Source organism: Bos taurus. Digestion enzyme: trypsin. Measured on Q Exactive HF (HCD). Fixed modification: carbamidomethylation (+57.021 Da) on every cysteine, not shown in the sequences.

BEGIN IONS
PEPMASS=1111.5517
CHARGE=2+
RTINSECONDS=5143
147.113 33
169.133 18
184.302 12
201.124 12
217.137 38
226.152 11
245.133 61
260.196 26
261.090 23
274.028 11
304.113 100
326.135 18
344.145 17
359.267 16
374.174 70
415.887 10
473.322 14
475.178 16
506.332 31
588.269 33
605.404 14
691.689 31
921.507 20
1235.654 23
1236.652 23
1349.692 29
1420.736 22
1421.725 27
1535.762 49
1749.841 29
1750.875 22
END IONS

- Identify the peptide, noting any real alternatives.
  IMEVDVDANSLNSNDVFVLK
Conf.: 0.99

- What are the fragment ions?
  * 374.174 = b3
* 245.133 = b2
* 1535.762 = y14
* 217.137 = a2
* 147.113 = y1
* 588.269 = b5
* 506.332 = y4
* 1349.692 = y12
* 1749.841 = y16
* 260.196 = y2
* 1236.652 = y11 isotope
* 1235.654 = y11
* 261.090 = internal-ME
* 1420.736 = y13
* 921.507 = y8
* 326.135 = internal-EVD-H2O
* 344.145 = internal-EVD
* 359.267 = y3
* 605.404 = y5
* 201.124 = internal-SL